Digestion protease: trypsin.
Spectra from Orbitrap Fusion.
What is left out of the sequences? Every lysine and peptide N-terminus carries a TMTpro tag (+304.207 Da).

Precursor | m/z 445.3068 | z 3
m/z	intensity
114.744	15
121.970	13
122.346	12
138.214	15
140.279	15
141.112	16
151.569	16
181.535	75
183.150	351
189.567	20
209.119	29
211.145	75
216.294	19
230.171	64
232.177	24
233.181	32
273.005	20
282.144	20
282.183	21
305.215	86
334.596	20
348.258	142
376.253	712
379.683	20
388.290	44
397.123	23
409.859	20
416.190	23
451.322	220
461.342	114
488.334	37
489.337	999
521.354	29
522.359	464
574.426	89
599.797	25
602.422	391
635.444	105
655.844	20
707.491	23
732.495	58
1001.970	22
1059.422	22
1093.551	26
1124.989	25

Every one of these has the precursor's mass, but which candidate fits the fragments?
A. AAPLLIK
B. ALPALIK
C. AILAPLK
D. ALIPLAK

Best fit: D

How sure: 0.98
Ion assignments:
| m/z | ion |
|---|---|
| 183.150 | int(IP-CO) |
| 211.145 | int(IP) |
| 282.183 | int(PLA) |
| 305.215 | tag ion |
| 348.258 | a1 |
| 376.253 | b1 |
| 451.322 | y1 |
| 461.342 | a2 |
| 489.337 | b2 |
| 522.359 | y2 |
| 574.426 | a3 |
| 602.422 | b3 |
| 635.444 | y3 |
| 732.495 | y4 |